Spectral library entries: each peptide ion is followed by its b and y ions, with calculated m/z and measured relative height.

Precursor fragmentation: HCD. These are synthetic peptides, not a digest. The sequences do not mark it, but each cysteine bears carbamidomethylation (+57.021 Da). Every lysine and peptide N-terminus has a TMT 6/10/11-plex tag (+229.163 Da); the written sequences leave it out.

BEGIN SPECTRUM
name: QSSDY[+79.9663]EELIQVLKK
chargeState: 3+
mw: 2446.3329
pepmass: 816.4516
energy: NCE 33
# m/z, intensidad, asignación
358.229, 50.00, b1
367.270, 12.00, y2++
376.276, 100.00, y1
423.812, 21.00, y3++
445.261, 15.00, b2
473.347, 26.00, y4++
537.376, 52.98, y5++
593.918, 23.00, y6++
647.320, 33.01, b4
650.460, 33.01, y7++
714.981, 16.00, y8++
733.534, 27.00, y2
846.618, 41.99, y3
901.017, 24.00, y10++
945.686, 26.00, y4
1019.392, 18.99, b6
1036.540, 27.00, b13++
1045.563, 33.01, y13++
1073.745, 32.01, y5
1148.435, 38.99, b7
1261.519, 26.00, b8
1374.603, 15.00, b9
END SPECTRUM

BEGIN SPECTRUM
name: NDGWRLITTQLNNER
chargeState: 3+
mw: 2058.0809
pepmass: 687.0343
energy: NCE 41
# m/z, intensidad, asignación
175.119, 100.00, y1
304.162, 16.00, y2
344.213, 12.00, b1
418.204, 8.00, y3
429.725, 14.00, b5++
459.240, 35.01, b2
516.262, 26.00, b3
532.247, 10.00, y4
542.809, 4.00, b7++
643.856, 10.00, b9++
645.331, 12.00, y5
702.341, 11.00, b4
707.886, 29.00, b10++
764.428, 7.00, b11++
772.421, 6.00, y12++
773.390, 12.00, y6
800.931, 32.01, y13++
821.449, 10.00, b12++
874.438, 10.00, y7
975.485, 18.99, y8
1088.569, 9.00, y9
1201.654, 10.00, y10
END SPECTRUM

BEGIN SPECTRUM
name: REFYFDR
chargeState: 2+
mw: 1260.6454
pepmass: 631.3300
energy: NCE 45
# m/z, intensidad, asignación
175.119, 100.00, y1
290.146, 5.00, y2
386.271, 9.00, b1
413.226, 3.00, b4++
437.214, 3.00, y3
486.761, 2.00, b5++
515.314, 4.00, b2
544.274, 5.00, b6++
600.278, 5.00, y4
662.382, 4.00, b3
747.346, 9.00, y5
825.446, 4.00, b4
876.389, 7.00, y6
972.514, 2.00, b5
1087.541, 9.00, b6
END SPECTRUM

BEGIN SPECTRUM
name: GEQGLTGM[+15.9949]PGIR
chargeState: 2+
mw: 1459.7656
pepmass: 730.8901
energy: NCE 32
# m/z, intensidad, asignación
175.119, 100.00, y1
287.192, 23.75, b1
288.203, 6.25, y2
345.224, 3.75, y3
416.234, 81.25, b2
442.277, 70.02, y4
544.293, 42.50, b3
587.798, 1.25, y11++
589.313, 2.50, y5
601.314, 30.00, b4
646.334, 10.00, y6
714.398, 47.51, b5
747.382, 11.25, y7
815.446, 31.25, b6
860.466, 3.75, y8
872.468, 50.00, b7
917.487, 12.50, y9
1019.503, 48.75, b8
1045.546, 13.75, y10
1173.577, 6.25, b10
1174.589, 6.25, y11
1286.661, 10.00, b11
END SPECTRUM

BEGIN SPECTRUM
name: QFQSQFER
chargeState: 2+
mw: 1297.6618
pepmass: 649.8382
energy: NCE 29
# m/z, intensidad, asignación
175.119, 100.00, y1
304.162, 7.41, y2
358.229, 55.57, b1
451.230, 7.41, y3
505.297, 25.93, b2
633.356, 40.75, b3
666.321, 18.52, y5
720.388, 22.22, b4
794.379, 18.52, y6
848.446, 55.57, b5
941.448, 66.65, y7
995.515, 29.64, b6
1124.557, 77.78, b7
END SPECTRUM

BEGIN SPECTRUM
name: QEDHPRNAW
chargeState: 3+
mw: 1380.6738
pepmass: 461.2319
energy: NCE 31
# m/z, intensidad, asignación
205.097, 9.00, y1
276.134, 2.00, y2
322.169, 6.00, y5++
358.229, 8.00, b1
370.182, 14.00, b4++
390.699, 5.00, y6++
448.212, 2.00, y7++
487.271, 16.00, b2
496.759, 3.00, b6++
546.278, 5.00, y4
553.781, 14.00, b7++
589.299, 13.00, b8++
602.298, 100.00, b3
643.331, 99.02, y5
739.357, 10.00, b4
780.390, 3.00, y6
1024.459, 2.00, y8
END SPECTRUM

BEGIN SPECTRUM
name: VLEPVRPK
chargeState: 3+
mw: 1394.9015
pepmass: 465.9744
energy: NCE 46
# m/z, intensidad, asignación
237.168, 5.00, y2++
329.239, 68.02, b1
376.276, 39.99, y1
413.279, 20.00, y5++
442.323, 62.01, b2
462.297, 3.00, b6++
473.328, 98.00, y2
477.800, 2.00, y6++
534.342, 6.00, y7++
571.365, 100.00, b3
629.430, 1.00, y3
668.418, 21.00, b4
728.498, 1.00, y4
767.486, 6.00, b5
825.551, 11.00, y5
954.593, 3.00, y6
END SPECTRUM

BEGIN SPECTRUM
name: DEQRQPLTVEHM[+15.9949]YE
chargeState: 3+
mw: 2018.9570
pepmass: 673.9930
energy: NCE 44
# m/z, intensidad, asignación
148.060, 10.00, y1
311.124, 11.00, y2
345.197, 50.00, b1
379.703, 39.99, b4++
443.733, 40.99, b5++
458.159, 2.00, y3
474.240, 33.01, b2
492.259, 14.00, b6++
548.801, 37.99, b7++
595.218, 2.00, y4
599.325, 100.00, b8++
602.298, 15.00, b3
648.859, 46.00, b9++
713.380, 77.00, b10++
758.399, 10.00, b4
781.910, 3.00, b11++
886.458, 3.00, b5
1096.595, 2.00, b7
1197.642, 3.00, b8
1296.711, 1.00, b9
1425.754, 3.00, b10
END SPECTRUM

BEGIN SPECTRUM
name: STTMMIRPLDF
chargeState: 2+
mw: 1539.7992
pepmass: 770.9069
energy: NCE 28
# m/z, intensidad, asignación
281.113, 1.00, y2
317.202, 5.00, b1
418.250, 3.00, b2
491.250, 8.00, y4
519.298, 3.00, b3
525.786, 25.00, b7++
630.854, 5.00, b9++
647.351, 1.00, y5
650.338, 4.00, b4
688.367, 100.00, b10++
760.435, 2.00, y6
781.379, 6.00, b5
891.476, 2.00, y7
894.463, 3.00, b6
1022.516, 1.00, y8
1050.564, 2.00, b7
1123.564, 2.00, y9
1224.612, 3.00, y10
END SPECTRUM